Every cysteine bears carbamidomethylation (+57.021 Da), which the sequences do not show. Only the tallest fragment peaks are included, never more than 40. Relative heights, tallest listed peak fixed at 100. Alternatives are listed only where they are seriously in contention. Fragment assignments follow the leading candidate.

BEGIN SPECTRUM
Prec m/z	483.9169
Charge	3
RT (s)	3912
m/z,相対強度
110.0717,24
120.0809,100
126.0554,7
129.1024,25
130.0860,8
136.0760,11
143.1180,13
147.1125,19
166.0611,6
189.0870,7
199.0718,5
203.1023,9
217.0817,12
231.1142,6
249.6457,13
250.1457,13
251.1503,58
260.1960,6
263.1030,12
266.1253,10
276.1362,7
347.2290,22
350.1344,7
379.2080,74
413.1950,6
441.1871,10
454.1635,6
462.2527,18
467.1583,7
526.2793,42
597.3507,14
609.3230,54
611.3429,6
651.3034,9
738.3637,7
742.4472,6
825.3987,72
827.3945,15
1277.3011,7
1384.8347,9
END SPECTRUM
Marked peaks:
mz,ion
120.08,imm. F
379.21,b3
825.40,y7
251.15,b2
609.32,y5
526.28,b4
129.10,y1-H2O
110.07,imm. H
347.23,y3
147.11,y1
462.25,y4
263.10,int. FD
217.08,int. SE
266.13,int. HQ
130.09,y1-NH3
189.09,int. SE-CO
350.13,int. FDS
738.36,y6
276.14,int. QF
260.20,y2
413.20,int. HQF
199.07,int. SE-H2O
Call: IHQFVSEFDSIK (confidence 99%)
Mods: none
Mass error: -0.8 ppm
Backbone bonds with an ion: 10 of 11

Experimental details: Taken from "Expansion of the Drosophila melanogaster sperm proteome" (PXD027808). The sample analysed here came from Drosophila melanogaster. Conditions of this sample: strain: w1118; material: sperm from seminal vesicles; time: 7 days old; medium: cornmeal medium. Peptides were generated by digestion with trypsin. Run on Q Exactive.